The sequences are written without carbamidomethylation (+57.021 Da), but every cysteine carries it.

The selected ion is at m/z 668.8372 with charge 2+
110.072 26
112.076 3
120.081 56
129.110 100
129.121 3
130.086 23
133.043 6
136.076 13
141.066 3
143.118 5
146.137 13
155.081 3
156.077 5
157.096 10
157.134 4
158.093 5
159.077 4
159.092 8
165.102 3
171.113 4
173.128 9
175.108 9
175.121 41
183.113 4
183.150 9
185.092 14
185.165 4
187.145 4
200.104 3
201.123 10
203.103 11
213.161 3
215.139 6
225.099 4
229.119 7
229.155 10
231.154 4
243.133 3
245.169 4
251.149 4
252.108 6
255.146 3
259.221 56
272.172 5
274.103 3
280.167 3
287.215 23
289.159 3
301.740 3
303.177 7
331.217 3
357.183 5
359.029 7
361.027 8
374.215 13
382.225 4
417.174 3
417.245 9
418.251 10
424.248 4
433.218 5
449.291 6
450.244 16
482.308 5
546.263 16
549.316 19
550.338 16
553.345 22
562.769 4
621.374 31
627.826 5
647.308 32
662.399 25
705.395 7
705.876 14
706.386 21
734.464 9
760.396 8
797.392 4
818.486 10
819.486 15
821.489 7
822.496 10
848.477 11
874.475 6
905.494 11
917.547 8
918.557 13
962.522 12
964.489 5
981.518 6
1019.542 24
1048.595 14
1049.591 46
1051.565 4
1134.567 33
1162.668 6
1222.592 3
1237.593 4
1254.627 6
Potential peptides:
* TTDGGGWIVFQR, probability 0.99
Chemical formula: C60H89N17O18; Monoisotopic mass: 1335.6571 Da; Share of listed intensity explained: 27%; Bond coverage: 10 of 11; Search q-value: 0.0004; Source protein: Tenascin-R (TNR, Q92752); Position in protein: 1171-1182; Taxon: Homo sapiens; Neutral mass: 1335.660 Da
Ions assigned: 120.081 -> immonium F, 158.093 -> y1-NH3, 159.092 -> immonium W, 175.108 -> a2, 175.121 -> y1, 185.092 -> b2-H2O, 203.103 -> b2, 274.103 -> TDG internal, 303.177 -> y2, 433.218 -> y3-NH3, 450.244 -> y3, 549.316 -> y4, 662.399 -> y5, 848.477 -> y6, 905.494 -> y7, 962.522 -> y8, 1019.542 -> y9, 1134.567 -> y10

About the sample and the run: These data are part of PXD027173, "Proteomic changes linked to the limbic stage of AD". Species of origin: Homo sapiens. Recorded for this sample: material: brain tissue, entorhinal cortex; clinical group: Alzheimer's disease (Braak stage III-IV); extract: NAS-d3 chemical acetylation, unenriched peptides (global proteome and acetylome). Proteolysis was carried out with trypsin. The measurements used Q Exactive HF as the mass spectrometer and HCD for fragmentation.